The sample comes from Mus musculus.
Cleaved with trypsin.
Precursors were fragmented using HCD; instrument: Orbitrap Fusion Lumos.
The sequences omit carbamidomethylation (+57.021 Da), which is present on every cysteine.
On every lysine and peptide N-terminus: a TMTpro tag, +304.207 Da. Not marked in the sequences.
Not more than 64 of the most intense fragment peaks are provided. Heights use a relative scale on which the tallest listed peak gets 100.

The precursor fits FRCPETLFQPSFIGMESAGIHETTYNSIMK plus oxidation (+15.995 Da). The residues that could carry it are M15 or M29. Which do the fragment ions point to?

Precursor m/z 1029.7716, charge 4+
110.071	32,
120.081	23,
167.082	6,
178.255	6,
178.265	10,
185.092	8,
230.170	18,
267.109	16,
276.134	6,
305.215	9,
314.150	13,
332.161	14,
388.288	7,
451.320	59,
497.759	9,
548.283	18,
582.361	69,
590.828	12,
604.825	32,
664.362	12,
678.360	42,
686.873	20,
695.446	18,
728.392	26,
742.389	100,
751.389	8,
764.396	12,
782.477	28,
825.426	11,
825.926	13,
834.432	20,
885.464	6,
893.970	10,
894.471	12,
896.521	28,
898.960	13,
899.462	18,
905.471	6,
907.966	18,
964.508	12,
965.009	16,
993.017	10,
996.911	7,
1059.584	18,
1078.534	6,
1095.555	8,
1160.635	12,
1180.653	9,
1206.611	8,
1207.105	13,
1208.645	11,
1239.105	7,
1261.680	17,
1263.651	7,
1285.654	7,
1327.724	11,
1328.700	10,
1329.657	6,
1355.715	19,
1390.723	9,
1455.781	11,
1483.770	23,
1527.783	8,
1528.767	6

The site of modification is M15; the peptide is FRCPETLFQPSFIGM(ox)ESAGIHETTYNSIMK. The ions y(2) at 582.361, y(4) at 782.477 and y(5) at 896.521 fit M15 and not M29.

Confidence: firm
Assigned peaks:
742.389	b(9)++
582.361	y(2)
451.320	y(1)
678.360	b(8)++
604.825	b(7)++
110.071	H immonium
896.521	y(5)
782.477	y(4)
1483.770	b(9)
120.081	F immonium
834.432	b(11)++
1355.715	b(8)
548.283	b(6)++
1059.584	y(6)
695.446	y(3)
907.966	b(12)++
899.462	b(12)-H2O++ isotope
1261.680	y(8)
267.109	HE internal
965.009	b(13)++ isotope
332.161	PSF internal
825.926	b(11)-NH3++
898.960	b(12)-H2O++
314.150	PSF-H2O internal
1160.635	y(7)
964.508	b(13)++
764.396	y(10)++
1455.781	a(9)
825.426	b(11)-H2O++
1208.645	b(7)
1327.724	a(8)
993.017	b(14)++
305.215	tag ion
497.759	b(5)++
1180.653	a(7)
1390.723	y(9)
185.092	PS internal
751.389	b(3)-NH3
1095.555	b(6)
1527.783	y(10)
1078.534	b(6)-NH3
276.134	FQ internal
167.082	PS-H2O internal